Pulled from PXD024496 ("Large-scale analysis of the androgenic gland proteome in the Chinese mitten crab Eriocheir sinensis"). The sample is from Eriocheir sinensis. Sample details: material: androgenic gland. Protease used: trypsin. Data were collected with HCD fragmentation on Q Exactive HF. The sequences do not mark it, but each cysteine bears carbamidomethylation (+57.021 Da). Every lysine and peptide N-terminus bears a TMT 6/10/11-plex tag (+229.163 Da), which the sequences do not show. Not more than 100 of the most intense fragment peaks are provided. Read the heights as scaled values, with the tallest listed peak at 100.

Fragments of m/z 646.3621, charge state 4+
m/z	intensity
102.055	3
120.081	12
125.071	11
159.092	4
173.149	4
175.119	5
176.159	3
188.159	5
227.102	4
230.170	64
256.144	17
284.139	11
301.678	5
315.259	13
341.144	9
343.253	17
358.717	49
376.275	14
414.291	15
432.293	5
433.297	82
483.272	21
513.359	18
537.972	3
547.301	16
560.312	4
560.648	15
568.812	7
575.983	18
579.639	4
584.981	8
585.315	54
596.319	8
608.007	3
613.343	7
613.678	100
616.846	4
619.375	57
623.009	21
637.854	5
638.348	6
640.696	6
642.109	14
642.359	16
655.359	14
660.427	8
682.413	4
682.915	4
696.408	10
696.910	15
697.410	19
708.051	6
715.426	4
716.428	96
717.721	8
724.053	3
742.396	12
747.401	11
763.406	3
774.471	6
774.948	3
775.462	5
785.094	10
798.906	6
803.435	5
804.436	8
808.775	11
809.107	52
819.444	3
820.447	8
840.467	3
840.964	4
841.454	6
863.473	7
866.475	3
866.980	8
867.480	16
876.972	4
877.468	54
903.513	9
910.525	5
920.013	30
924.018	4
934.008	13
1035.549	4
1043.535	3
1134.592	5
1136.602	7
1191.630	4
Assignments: y4 at 716.428, y2 at 433.297, intact tag at 230.170, y3 at 619.375, b11(2+) at 877.468, y4(2+) at 358.717, b8(2+) iso2 at 697.410, b3 at 513.359, b1 at 343.253, int(PW-28) at 256.144, precursor-17(4+) iso1 at 642.359, b8(2+) iso1 at 696.910, b2 at 414.291, y10(3+) at 560.648, y1 at 376.275, precursor-17(4+) at 642.109, a1 at 315.259, b12(2+) at 934.008, immonium F at 120.081, y15(3+) at 747.401, int(PW) at 284.139, b8(2+) at 696.408, b6 at 903.513, b10(2+) at 820.447, b4 at 660.427, y8(2+) at 596.319, b5 at 774.471, y3-17(2+) at 301.678, immonium W at 159.092, y10(2+) iso1 at 840.964, y8 at 1191.630, y13(2+) at 1035.549, immonium E at 102.055, y9(2+) at 774.948, y10(2+) at 840.467
Possible identities:
  IAVFNEMKPENIPWGK plus a sodium ion in place of a proton (+21.982 Da), site not determined (prob. 0.90)